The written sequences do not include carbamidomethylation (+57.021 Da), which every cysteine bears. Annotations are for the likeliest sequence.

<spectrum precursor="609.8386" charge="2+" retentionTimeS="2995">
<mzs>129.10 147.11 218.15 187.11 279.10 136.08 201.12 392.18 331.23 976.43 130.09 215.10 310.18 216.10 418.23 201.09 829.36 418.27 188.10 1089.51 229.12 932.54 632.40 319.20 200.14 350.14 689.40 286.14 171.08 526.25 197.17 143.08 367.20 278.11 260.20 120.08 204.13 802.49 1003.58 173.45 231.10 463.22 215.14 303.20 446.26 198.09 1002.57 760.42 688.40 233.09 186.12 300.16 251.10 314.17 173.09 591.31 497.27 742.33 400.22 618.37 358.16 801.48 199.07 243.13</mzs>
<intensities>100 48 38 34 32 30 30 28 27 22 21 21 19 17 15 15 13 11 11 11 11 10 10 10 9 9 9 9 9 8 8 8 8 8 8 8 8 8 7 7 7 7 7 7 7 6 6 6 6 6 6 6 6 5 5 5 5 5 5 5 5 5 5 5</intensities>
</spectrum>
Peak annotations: 147.11 [y1] | 218.15 [y2] | 319.20 [y3] | 418.27 [y4] | 632.40 [y6] | 932.54 [y9] | 1003.58 [y10] | 216.10 [b2] | 129.10 [y1-H2O] | 130.09 [y1-NH3] | 200.14 [y2-H2O] | 201.12 [y2-NH3] | 198.09 [b2-H2O] | 199.07 [b2-NH3] | 188.10 [a2]
What it could be: {"NTASNVTIVTAK": "very strong, 99%"}
Chemical formula: C51H91N15O19
Calculated mass: 1217.6616 Da
Matched intensity: 39%
Cleavages seen: 7 of 11
From protein: TonB-dependent receptor (HMPREF0397_1561, D5REC6)
Protein positions: 42-53
Protein's organism: Fusobacterium nucleatum
Neutral mass: 1217.663 Da
Further peaks fit a co-eluting peptide: KLFSTDSEYK, 2+, precursor 609.31. Ions: 310.18 [y2] | 526.25 [y4] | 742.33 [y6] | 829.36 [y7] | 976.43 [y8] | 1089.51 [y9]

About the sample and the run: The analysed material came from Fusobacterium nucleatum subsp. nucleatum ATCC 23726. Sample conditions: strain: ATCC 23726; material: cells; genome: NZ_CP028109.1. The peptides result from digestion with trypsin. Run on Orbitrap Fusion, fragmented with HCD.